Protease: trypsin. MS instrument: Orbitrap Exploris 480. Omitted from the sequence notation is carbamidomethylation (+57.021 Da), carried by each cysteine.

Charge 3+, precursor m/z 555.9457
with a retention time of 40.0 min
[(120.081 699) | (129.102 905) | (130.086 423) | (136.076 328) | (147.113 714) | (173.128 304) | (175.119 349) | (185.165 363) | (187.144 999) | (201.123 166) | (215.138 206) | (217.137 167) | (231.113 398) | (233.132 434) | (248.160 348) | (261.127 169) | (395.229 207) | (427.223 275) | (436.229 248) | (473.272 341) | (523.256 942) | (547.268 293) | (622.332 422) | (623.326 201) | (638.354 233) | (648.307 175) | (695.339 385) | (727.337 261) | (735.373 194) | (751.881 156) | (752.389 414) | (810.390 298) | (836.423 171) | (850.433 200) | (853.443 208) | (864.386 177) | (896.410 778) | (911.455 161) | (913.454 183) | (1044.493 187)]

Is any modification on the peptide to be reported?
Yes. Modification entry: oxidation on M3.

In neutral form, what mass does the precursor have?
Multiplying (m/z − 1.00728) by 3 gives a neutral mass of 1664.815 Da.

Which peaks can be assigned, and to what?
175.119 -> y1 +R; 436.229 -> y4 +GFG; 523.256 -> y5 +S; 622.332 -> y6 +V; 810.390 -> y8 +GM; 727.337 -> y13++; 913.454 -> b8; 1044.493 -> b9 +M; 695.339 -> y13-CH4SO++; 185.165 -> a2; 120.081 -> imm F

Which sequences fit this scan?
VLM[+15.9949]RQPDGMVSGFGR
Posterior probability: 0.99

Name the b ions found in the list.
b8 and b9.

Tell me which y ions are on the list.
y1, y4, y5, y6, y8 and y13.

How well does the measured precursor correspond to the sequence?
m/z (calc) = 555.9448; error = +1.6 ppm.